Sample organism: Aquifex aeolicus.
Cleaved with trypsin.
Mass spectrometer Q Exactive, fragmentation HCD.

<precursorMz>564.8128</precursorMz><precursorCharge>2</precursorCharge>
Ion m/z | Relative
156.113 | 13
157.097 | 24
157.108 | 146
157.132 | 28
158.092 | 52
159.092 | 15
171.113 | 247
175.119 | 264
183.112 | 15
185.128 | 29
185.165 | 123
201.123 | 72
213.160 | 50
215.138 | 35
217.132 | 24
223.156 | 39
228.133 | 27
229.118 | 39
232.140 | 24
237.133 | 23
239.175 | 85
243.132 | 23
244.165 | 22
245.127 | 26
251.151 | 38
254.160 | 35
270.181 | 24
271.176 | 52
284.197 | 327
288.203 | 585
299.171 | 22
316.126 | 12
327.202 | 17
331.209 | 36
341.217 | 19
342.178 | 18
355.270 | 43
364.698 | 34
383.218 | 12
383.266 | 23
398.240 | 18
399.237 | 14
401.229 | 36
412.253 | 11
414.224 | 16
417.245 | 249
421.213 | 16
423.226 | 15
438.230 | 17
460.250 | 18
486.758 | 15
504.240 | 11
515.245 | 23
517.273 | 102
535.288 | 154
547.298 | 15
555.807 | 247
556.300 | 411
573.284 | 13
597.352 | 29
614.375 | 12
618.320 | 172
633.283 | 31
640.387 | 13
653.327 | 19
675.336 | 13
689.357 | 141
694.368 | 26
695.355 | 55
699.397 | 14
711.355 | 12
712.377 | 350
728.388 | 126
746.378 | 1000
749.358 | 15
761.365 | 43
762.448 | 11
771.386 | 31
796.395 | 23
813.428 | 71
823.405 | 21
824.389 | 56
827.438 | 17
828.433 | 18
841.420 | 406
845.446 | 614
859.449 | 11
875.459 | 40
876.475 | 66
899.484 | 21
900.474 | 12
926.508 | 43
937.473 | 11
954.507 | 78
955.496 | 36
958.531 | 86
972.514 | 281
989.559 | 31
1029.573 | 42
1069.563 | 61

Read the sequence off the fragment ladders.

The precursor sits at m/z 564.8128 with charge 2+, so the neutral mass is 1127.611 Da.

y series, C-terminal end first, starting from the mass of water plus a proton (19.018):
y1 175.119: +156.101 = R
y2 288.203: +113.084 = L/I
y3 417.245: +129.042 = E
y? 728.388: +311.143 = a gap that this step does not resolve
y? 875.459: +147.071 = F
y? 972.514: +97.055 = P
Step from the final y ion to the whole peptide (MH+): 156.10 = R

b series, read from the N-terminus, starting from a proton (1.007):
b2 254.160: +253.153 = a gap (could be P + R, in either order)
b3 401.229: +147.069 = F
b5 597.352: +196.123 = a gap (could be P + V, in either order)
b6 712.377: +115.025 = D
b7 841.420: +129.043 = E
b8 954.507: +113.087 = L/I
Step from the last b ion to MH+ less water: 156.10 = R

The steps fix RPF[196.123 Da]DELR, where a mass stands for residues that they leave open. I and L are not distinguished.

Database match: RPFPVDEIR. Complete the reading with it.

- PV: calculated 196.121, observed 196.123
Total: 1127.609 Da calculated, 1127.611 Da from the precursor.

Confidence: confident, 99%
Peak labels: 157.108 = y1-H2O; 158.092 = y1-NH3; 175.119 = y1; 215.138 = internal EI-CO; 217.132 = internal PF-CO; 237.133 = b2-NH3; 243.132 = internal EI; 245.127 = internal PF; 254.160 = b2; 271.176 = y2-NH3; 288.203 = y2; 342.178 = internal PFP; 364.698 = y6++; 383.218 = b3-H2O; 399.237 = y3-H2O; 401.229 = b3; 417.245 = y3; 421.213 = b7++; 438.230 = y7++; 486.758 = y8++; 515.245 = y4-NH3; 555.807 = p-H2O++; 556.300 = p-NH3++; 597.352 = b5; 694.368 = b6-H2O; 695.355 = b6-NH3; 712.377 = b6; 728.388 = y6; 813.428 = a7; 823.405 = b7-H2O; 824.389 = b7-NH3; 841.420 = b7; 875.459 = y7; 926.508 = a8; 937.473 = b8-NH3; 954.507 = b8; 955.496 = y8-NH3; 972.514 = y8